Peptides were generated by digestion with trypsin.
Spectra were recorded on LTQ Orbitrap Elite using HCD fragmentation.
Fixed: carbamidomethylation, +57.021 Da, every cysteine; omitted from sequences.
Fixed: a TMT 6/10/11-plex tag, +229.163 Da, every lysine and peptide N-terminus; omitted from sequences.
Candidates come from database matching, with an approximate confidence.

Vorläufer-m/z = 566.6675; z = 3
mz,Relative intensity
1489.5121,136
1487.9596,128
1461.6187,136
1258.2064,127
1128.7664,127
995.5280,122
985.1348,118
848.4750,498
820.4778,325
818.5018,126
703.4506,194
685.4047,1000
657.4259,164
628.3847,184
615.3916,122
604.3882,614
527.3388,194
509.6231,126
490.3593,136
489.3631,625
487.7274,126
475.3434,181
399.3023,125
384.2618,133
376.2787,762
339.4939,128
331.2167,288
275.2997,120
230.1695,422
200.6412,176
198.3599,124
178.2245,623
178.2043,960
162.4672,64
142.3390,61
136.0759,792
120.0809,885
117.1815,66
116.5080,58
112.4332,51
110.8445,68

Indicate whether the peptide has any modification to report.
None to report.

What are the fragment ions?
y1	376.2787
y2	489.3631
y3	604.3882
y4	703.4506
b1	331.2167
b3	527.3388
b4	628.3847
b5	685.4047
b6	848.4750
b7	995.5280
a6	820.4778
F immonium	120.0809
Y immonium	136.0759
intact tag	230.1695

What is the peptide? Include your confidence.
{"TPVTGYFVDLK": 0.99}